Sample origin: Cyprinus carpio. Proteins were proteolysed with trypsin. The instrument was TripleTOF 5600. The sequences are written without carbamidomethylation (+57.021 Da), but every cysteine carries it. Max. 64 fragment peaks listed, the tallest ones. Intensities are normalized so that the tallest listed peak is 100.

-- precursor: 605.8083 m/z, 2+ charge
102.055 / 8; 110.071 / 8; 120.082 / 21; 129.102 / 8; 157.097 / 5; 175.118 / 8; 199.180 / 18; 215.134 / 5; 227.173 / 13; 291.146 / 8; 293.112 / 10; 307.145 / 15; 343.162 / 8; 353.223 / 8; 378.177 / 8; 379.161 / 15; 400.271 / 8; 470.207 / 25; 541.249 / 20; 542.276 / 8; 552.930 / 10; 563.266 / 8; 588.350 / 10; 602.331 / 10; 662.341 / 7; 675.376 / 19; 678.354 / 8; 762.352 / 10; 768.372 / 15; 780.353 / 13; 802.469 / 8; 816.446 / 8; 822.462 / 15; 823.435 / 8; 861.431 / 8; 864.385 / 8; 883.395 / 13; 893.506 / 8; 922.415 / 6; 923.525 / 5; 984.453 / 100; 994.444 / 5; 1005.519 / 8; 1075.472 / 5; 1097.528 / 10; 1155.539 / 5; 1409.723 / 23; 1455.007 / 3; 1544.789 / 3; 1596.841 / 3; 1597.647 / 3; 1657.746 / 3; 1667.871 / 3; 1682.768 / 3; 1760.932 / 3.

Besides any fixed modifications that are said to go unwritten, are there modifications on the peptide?
No modifications to list.

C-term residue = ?
Lysine (K).

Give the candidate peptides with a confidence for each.
IITDNLAYCK
Confidence in the match: high, 99%
Could also be: none found

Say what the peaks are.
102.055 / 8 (unknown); 110.071 / 8 (unknown); 120.082 / 21 (unknown); 129.102 / 8 (y1-H2O); 157.097 / 5 (unknown); 175.118 / 8 (unknown); 199.180 / 18 (a2); 215.134 / 5 (unknown); 227.173 / 13 (b2); 291.146 / 8 (unknown); 293.112 / 10 (unknown); 307.145 / 15 (y2); 343.162 / 8 (internal-DNL); 353.223 / 8 (unknown); 378.177 / 8 (unknown); 379.161 / 15 (unknown); 400.271 / 8 (unknown); 470.207 / 25 (y3); 541.249 / 20 (y4); 542.276 / 8 (unknown); 552.930 / 10 (unknown); 563.266 / 8 (unknown); 588.350 / 10 (unknown); 602.331 / 10 (unknown); 662.341 / 7 (unknown); 675.376 / 19 (unknown); 678.354 / 8 (unknown); 762.352 / 10 (unknown); 768.372 / 15 (y6); 780.353 / 13 (unknown); 802.469 / 8 (unknown); 816.446 / 8 (unknown); 822.462 / 15 (unknown); 823.435 / 8 (unknown); 861.431 / 8 (unknown); 864.385 / 8 (unknown); 883.395 / 13 (y7); 893.506 / 8 (unknown); 922.415 / 6 (unknown); 923.525 / 5 (unknown); 984.453 / 100 (y8); 994.444 / 5 (unknown); 1005.519 / 8 (unknown); 1075.472 / 5 (unknown); 1097.528 / 10 (y9); 1155.539 / 5 (unknown); 1409.723 / 23 (unknown); 1455.007 / 3 (unknown); 1544.789 / 3 (unknown); 1596.841 / 3 (unknown); 1597.647 / 3 (unknown); 1657.746 / 3 (unknown); 1667.871 / 3 (unknown); 1682.768 / 3 (unknown); 1760.932 / 3 (unknown).

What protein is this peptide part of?
Nucleolar protein 58 (LOC109088996, A0A9R0AWB1), residues 238 to 247 (shared; other genes: 14).

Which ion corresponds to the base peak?
What appears at m/z 984.453 is y8, namely the last 8 residues (TDNLAYCK), charge 1+.